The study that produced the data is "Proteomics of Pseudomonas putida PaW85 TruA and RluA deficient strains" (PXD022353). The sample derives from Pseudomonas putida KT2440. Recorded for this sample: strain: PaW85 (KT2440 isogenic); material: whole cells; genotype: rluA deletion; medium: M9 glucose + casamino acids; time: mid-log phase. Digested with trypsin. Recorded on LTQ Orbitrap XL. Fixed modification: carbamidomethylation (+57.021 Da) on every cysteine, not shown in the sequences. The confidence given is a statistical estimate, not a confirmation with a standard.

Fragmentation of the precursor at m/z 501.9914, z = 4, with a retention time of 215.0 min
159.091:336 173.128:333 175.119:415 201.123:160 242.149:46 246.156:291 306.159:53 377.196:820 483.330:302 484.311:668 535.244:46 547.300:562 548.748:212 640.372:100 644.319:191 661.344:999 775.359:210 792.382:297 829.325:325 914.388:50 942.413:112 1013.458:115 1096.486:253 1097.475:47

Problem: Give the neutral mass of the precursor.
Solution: 2003.936 Da, which is the difference m/z − 1.00728 multiplied by 4.

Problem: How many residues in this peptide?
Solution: Residue count: 19.

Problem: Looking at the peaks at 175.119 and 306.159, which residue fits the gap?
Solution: Taking the difference yields 131.040, in agreement with methionine (M), residue mass 131.040.

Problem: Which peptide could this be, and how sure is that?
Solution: VTGDHMGMLATVMNGLAMR
Est. probability: 99%

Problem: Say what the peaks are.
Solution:
y1 +R: 175.119
y2 +M: 306.159
y3 +A: 377.196
y5 +GL: 547.300
y6 +N: 661.344
y7 +M: 792.382
b2 +VT: 201.123
b8: 829.325
b9 +L: 942.413
b10 +A: 1013.458
y6-NH3: 644.319
y7-NH3: 775.359
b11-H2O: 1096.486
b11-H2O++: 548.748
a2: 173.128
internal GLA: 242.149

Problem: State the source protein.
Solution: Uridylate kinase (pyrH, Q88MH8), residues 77 to 95.

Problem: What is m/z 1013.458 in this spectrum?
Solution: Identity of m/z 1013.458: b10 - the first 10 residues (VTGDHMGMLA), charge 1+.

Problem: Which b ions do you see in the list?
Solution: b2, b8, b9 and b10.